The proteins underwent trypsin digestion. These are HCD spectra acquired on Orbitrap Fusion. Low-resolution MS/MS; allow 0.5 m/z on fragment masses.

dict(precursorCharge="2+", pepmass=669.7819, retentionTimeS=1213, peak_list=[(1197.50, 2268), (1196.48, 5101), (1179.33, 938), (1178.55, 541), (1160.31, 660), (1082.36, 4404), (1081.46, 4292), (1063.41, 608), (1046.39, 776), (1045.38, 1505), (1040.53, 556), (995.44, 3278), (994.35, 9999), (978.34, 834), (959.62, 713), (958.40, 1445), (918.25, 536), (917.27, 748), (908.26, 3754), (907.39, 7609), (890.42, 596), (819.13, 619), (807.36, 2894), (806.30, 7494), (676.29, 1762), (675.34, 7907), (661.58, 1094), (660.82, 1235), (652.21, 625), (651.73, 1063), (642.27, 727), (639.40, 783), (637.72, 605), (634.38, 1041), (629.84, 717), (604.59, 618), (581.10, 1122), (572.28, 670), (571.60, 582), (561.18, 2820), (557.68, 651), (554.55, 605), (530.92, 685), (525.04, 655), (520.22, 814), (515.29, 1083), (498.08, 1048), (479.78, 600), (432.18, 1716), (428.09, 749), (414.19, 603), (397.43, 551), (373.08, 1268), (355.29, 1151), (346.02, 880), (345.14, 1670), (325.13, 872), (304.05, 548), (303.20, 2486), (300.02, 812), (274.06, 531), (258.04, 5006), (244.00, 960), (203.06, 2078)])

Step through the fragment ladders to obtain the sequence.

Charge 2+ and m/z 669.7819 put the neutral mass of the precursor at 1337.549 Da.

y ladder from the C-terminus, baseline water + proton = 19.018:
y2 303.20: +284.18 = perhaps F + H, or H + M(+15.99), or K/Q + R (order unknown)
y4 561.18: +257.98 = a gap consistent with E + E
y5 675.34: +114.16 = N
y6 806.30: +130.96 = M
y7 907.39: +101.09 = T
y8 994.35: +86.96 = S
y9 1081.46: +87.11 = S
y10 1196.48: +115.02 = D
Intact peptide (MH+) less the final y ion: 142.08 = a gap consistent with A + A

b-ion series, N-terminus onward, starting at 1.007 (a proton):
b? 258.04: +257.03 = perhaps A + W, or E + K/Q, or R + T (order unknown)
b? 345.14: +87.10 = S

From these steps alone: [142.08]DSSTMN[257.98][284.18].

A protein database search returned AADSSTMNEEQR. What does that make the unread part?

- AA: calculated 142.074, observed 142.08
- EE: calculated 258.085, observed 257.98
- QR: calculated 284.160, observed 284.18
Whole peptide: calculated 1337.552 Da, measured 1337.549.

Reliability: confident, 99%
Marked peaks: 994.35 y8 | 675.34 y5 | 907.39 y7 | 806.30 y6 | 1196.48 y10 | 258.04 b3 | 1081.46 y9 | 908.26 y7 isotope | 995.44 y8 isotope | 807.36 y6 isotope | 561.18 y4 | 303.20 y2 | 1197.50 y10 isotope | 676.29 y5 isotope | 432.18 b5 or y3 | 345.14 b4 | 660.82 p-H2O++ | 515.29 b6-H2O | 634.38 y11++ | 1063.41 y9-H2O | 1178.55 y10-H2O